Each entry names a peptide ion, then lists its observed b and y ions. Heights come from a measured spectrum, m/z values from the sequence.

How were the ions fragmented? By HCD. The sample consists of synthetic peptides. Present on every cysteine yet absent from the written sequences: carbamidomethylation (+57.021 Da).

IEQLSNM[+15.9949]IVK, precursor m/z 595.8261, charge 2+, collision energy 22
147.113 0.410 y1, 243.134 0.930 b2, 246.181 0.170 y2, 354.191 0.030 y6++, 359.265 0.070 y3, 371.193 0.800 b3
410.733 0.020 y7++, 474.763 1.000 y8++, 484.277 0.250 b4, 506.301 0.050 y4, 539.284 0.270 y9++, 571.309 0.060 b5
620.344 0.200 y5, 685.352 0.020 b6, 707.376 0.980 y6, 820.460 0.730 y7, 832.387 0.040 b7, 945.471 0.060 b8
948.518 0.910 y8, 1044.539 0.150 b9, 1077.561 0.130 y9

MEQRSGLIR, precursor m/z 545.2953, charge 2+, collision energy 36
175.119 0.900 y1, 261.090 0.130 b2, 288.203 0.080 y2, 351.224 0.010 y6++, 389.149 0.020 b3, 415.254 1.000 y7++
458.309 0.120 y4, 479.775 0.020 y8++, 689.304 0.100 b6, 802.388 0.470 b7, 915.472 0.270 b8

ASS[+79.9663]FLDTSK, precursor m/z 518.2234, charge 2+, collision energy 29
147.113 0.260 y1, 159.076 0.280 b2, 234.145 0.410 y2, 282.155 0.030 y5++, 326.075 0.050 b3, 335.193 0.300 y3
355.690 0.040 y6++, 450.219 0.630 y4, 482.705 0.050 y8++, 563.304 1.000 y5, 710.372 0.540 y6, 877.370 0.300 y7
964.402 0.050 y8

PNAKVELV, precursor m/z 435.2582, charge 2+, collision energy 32
118.086 1.000 y1, 206.121 0.070 b4++, 212.103 0.860 b2, 231.170 0.570 y2, 255.655 0.030 b5++, 283.140 0.580 b3
320.177 0.200 b6++, 360.213 0.040 y3, 376.719 0.370 b7++, 411.235 0.500 b4, 459.281 0.030 y4, 510.303 0.350 b5
587.376 0.140 y5, 639.346 0.900 b6, 658.413 0.310 y6, 752.430 0.350 b7, 772.456 0.510 y7